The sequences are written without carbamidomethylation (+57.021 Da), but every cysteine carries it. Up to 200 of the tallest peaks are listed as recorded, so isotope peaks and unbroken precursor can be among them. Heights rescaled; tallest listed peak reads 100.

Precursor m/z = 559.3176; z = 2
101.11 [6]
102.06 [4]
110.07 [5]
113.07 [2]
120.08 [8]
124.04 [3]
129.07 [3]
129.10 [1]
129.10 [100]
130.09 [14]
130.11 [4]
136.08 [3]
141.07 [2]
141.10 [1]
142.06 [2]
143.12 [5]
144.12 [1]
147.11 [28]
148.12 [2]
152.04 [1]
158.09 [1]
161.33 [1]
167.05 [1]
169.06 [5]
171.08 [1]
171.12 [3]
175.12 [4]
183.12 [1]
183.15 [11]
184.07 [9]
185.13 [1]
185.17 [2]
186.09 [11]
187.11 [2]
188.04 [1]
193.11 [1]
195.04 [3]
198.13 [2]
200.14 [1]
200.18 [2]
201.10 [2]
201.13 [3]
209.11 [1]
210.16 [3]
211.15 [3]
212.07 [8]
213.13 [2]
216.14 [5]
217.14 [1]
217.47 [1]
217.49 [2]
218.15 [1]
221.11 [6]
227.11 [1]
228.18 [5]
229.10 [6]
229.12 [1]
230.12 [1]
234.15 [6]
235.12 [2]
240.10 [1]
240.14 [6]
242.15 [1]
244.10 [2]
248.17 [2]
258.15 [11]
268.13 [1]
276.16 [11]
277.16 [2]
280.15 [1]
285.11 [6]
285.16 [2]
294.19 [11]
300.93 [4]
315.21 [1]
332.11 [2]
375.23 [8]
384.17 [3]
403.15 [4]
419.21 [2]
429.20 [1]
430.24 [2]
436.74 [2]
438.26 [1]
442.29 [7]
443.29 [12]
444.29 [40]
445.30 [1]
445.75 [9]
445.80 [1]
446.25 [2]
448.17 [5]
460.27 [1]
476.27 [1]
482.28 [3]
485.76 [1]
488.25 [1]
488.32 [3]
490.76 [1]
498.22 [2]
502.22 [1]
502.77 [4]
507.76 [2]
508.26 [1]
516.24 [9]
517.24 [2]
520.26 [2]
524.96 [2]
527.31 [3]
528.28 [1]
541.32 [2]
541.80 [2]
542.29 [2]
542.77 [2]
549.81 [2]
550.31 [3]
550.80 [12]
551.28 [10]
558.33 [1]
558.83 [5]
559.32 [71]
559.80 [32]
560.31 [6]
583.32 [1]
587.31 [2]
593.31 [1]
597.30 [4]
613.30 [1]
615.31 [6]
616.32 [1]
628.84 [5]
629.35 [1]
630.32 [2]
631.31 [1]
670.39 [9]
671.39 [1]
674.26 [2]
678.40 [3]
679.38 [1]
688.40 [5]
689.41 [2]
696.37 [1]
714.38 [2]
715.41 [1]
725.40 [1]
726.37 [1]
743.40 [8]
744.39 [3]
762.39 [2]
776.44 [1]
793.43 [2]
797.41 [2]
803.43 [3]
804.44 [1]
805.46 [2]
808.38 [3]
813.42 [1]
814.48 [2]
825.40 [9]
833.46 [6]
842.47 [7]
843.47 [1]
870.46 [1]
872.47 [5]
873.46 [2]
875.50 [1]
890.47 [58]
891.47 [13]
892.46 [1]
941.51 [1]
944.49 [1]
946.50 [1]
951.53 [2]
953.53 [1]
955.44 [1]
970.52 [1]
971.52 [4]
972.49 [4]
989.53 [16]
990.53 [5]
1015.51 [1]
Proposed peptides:
1. KVSDEALVEK: secure, 99%
Mods: none
Chemical formula: C48H84N12O18
Precursor mass error: +16.1 ppm
Intensity explained: 49%
Backbone bonds with an ion: 9 of 9
Source protein: Carbamoyl phosphate synthase large chain (carB, A0A7Z8G4P0)
Residues: 414-423
Organism: Carnobacterium divergens
Measured neutral mass: 1116.621 Da
Order not fixed by the main ion series: none
Assigned peaks: a1 = 101.11; immonium E = 102.06; y1-H2O = 129.10; y1-NH3 = 130.09; y1-H2O isotope = 130.11; y1 = 147.11; y1 isotope = 148.12; a2 = 200.18; b2-H2O = 210.16; b2-NH3 = 211.15; b2 = 228.18; y2-H2O = 258.15; y2 = 276.16; y2 isotope = 277.16; b5++ = 280.15; b3 = 315.21; internal SDE = 332.11; y3 = 375.23; internal SDEA = 403.15; internal DEAL = 429.20; b4 = 430.24; y4 = 488.32; precursor-H2O++ = 550.31; precursor-NH3++ = 550.80; precursor++ = 559.32; b6-NH3 = 613.30; b6 = 630.32; y6-H2O = 670.39; y6-H2O isotope = 671.39; y6 = 688.40; a7 = 715.41; b7-H2O = 725.40; b7-NH3 = 726.37; b7 = 743.40; y7 = 803.43; a8 = 814.48; b8 = 842.47; y8 = 890.47; y8 isotope = 891.47; b9 = 971.52; y9 = 989.53; y9 isotope = 990.53

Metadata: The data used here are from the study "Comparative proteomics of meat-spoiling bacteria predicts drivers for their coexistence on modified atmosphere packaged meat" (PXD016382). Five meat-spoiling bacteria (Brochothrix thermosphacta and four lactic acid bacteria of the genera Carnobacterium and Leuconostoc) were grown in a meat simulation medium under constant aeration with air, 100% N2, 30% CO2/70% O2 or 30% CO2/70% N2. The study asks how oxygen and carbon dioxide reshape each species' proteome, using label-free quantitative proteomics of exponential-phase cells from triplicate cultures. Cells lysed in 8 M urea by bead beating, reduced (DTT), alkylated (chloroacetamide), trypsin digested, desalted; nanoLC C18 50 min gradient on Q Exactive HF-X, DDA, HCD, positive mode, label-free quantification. Sample conditions: material: bacterial cells; medium: meat simulation medium; time: exponential growth phase. Proteins were proteolysed with trypsin. How were the spectra acquired? On Q Exactive HF-X, using HCD.